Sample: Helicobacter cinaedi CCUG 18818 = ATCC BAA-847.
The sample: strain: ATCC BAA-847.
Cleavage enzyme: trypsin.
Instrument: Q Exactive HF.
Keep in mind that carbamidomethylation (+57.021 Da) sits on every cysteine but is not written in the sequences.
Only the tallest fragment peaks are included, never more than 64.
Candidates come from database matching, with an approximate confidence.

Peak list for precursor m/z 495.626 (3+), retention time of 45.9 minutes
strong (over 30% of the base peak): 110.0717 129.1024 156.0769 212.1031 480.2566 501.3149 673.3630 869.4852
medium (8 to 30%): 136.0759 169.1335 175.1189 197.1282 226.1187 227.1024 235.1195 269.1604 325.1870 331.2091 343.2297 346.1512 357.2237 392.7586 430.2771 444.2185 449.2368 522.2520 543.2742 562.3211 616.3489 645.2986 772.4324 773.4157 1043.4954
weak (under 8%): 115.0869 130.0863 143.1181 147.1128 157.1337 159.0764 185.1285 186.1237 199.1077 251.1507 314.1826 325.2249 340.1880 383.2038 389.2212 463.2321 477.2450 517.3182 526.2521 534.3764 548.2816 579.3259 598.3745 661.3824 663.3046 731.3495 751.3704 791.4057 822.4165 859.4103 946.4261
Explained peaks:
y1+	175.1189
y3-NH3+	314.1826
b3-CH4SO+	325.2249
y3+	331.2091
b6++	357.2237
b3+	389.2212
y4+	430.2771
y5+	501.3149
b4+	517.3182
b5-H2O+	598.3745
y6+	616.3489
y7+	673.3630
y8+	772.4324
y9+	869.4852
First choice: KLM(+15.99)KVPVGDAVVGR - 99%
Modified residues: oxidation on M3; Backbone bonds with an ion: 10 of 13; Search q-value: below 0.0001; Protein: ATP synthase subunit alpha (atpA, A0AAI8MN17); Taxon: Helicobacter cinaedi; Neutral mass: 1483.856 Da; Stretches of unproven order: K1-M3, V12-G13